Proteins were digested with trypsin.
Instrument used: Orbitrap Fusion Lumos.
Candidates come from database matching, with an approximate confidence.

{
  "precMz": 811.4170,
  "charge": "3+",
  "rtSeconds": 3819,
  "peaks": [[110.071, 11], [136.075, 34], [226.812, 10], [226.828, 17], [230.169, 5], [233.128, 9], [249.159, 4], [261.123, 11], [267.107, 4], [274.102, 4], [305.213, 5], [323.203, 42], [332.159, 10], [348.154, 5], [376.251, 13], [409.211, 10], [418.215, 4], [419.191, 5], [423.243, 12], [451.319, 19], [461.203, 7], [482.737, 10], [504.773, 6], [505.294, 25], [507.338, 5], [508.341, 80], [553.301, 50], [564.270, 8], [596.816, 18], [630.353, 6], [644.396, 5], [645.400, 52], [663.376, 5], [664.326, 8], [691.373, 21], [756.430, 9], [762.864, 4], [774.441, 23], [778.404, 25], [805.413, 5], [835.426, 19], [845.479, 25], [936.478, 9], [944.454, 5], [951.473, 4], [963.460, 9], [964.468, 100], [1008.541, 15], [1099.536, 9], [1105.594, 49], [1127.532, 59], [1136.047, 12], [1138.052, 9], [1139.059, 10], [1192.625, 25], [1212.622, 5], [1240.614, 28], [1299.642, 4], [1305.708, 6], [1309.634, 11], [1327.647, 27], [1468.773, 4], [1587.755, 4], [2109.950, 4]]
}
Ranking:
  (+304.21)-AEWSGEYISPYAEHGK(+304.21): 99%
Calculated monoisotopic mass: 2431.2305 Da; Intensity explained: 86%; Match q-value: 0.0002; Measured neutral mass: 2431.229 Da; Residues the ladder does not order: none
Assignments:
451.319  y1
508.341  y2
645.400  y3
323.203  y3++
774.441  y4
845.479  y5
423.243  y5++
1008.541  y6
504.773  y6++
1105.594  y7
553.301  y7++
1192.625  y8
596.816  y8++
1305.708  y9
1468.773  y10
376.251  b1
505.294  b2
691.373  b3
778.404  b4
835.426  b5
964.468  b6
1127.532  b7
1240.614  b8
1327.647  b9
1587.755  b11
756.430  y4-H2O
1309.634  b9-H2O
663.376  a3
936.478  a6
1099.536  a7
1212.622  a8
805.413  precursor-H2O+++
233.128  int PY-CO
261.123  int PY
267.107  int EH
274.102  int SGE
332.159  int PYA
348.154  int SPY
419.191  int SPYA
461.203  int PYAE
110.071  imm H
136.075  imm Y
305.213  whole tag